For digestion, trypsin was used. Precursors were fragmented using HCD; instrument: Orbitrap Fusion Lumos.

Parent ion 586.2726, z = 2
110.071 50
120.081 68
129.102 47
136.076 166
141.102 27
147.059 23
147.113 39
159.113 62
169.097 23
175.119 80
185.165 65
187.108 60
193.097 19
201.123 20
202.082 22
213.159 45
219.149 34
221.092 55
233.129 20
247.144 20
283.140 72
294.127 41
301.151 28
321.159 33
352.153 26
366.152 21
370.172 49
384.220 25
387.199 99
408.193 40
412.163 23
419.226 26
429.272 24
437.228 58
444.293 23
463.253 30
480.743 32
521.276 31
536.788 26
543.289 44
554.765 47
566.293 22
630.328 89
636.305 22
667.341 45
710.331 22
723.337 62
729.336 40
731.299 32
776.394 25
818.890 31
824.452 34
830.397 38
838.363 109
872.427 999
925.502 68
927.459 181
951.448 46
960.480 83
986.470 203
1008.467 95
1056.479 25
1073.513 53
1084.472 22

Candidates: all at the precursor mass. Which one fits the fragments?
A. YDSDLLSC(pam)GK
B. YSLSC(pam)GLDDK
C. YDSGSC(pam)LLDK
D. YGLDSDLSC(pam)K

YGLDSDLSC(pam)K, choice D.

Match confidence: 0.90
Labelled peaks:
ion	m/z
y1-H2O+	129.10
Imm-Y	136.08
y1+	147.11
a2+	193.10
b2+	221.09
y2+	321.16
y3+	408.19
y4+	521.28
y5+	636.31
y6+	723.34
y7+	838.36
y8+	951.45
y9+	1008.47